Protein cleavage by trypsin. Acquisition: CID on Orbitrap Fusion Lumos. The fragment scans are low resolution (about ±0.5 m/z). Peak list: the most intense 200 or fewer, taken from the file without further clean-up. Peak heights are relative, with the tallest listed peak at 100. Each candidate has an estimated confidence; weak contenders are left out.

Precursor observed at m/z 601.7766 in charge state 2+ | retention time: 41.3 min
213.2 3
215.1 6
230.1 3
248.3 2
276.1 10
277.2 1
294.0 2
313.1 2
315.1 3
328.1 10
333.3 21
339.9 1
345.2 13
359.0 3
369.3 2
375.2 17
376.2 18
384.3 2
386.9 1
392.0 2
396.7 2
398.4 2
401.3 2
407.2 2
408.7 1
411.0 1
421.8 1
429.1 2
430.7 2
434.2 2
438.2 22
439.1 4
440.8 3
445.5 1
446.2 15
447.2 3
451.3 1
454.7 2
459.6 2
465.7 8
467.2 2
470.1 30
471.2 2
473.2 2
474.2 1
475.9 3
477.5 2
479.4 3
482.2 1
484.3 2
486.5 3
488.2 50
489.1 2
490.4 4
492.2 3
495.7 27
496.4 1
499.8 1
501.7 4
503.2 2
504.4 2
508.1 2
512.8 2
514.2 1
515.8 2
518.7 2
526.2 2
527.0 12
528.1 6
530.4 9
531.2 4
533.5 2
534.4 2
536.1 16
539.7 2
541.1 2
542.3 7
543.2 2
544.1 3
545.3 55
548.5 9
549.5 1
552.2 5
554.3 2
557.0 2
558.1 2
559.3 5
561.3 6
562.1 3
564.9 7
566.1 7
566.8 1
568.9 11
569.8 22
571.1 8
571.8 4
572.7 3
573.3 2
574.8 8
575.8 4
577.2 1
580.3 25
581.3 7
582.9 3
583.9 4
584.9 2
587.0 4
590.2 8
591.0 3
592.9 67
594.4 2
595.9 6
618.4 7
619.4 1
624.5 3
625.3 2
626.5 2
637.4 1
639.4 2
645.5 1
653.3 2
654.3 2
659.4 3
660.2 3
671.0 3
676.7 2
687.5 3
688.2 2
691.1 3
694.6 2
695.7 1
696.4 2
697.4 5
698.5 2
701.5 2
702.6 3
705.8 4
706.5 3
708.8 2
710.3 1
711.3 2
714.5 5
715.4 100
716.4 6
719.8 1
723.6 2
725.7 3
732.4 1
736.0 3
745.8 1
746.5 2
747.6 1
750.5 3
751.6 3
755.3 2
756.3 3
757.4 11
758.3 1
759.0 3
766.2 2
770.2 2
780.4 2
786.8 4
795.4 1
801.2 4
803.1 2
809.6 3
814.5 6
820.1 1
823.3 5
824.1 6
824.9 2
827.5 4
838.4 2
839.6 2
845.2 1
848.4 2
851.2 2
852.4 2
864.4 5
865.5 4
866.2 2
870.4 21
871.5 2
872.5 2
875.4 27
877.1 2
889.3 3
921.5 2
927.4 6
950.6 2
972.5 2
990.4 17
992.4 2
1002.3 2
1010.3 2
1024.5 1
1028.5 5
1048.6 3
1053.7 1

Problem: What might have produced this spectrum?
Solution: [Acetyl]-AVDC[Carbamidomethyl]PGDLGTR [99%]

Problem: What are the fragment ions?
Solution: 276.1 = y2; 333.3 = y3; 446.2 = y4; 561.3 = y5; 618.4 = y6; 715.4 = y7; 875.4 = y8; 438.2 = y8²⁺; 990.4 = y9; 495.7 = y9²⁺; 545.3 = y10²⁺; 213.2 = b2; 328.1 = b3; 488.2 = b4; 757.4 = b7; 870.4 = b8; 927.4 = b9; 1028.5 = b10; 470.1 = b4-H2O; 852.4 = b8-H2O; 592.9 = precursor-H2O²⁺; 447.2 = y4 13C; 471.2 = b4-H2O 13C; 489.1 = b4 13C; 562.1 = y5 13C; 619.4 = y6 13C; 716.4 = y7 13C; 758.3 = b7 13C; 871.5 = b8 13C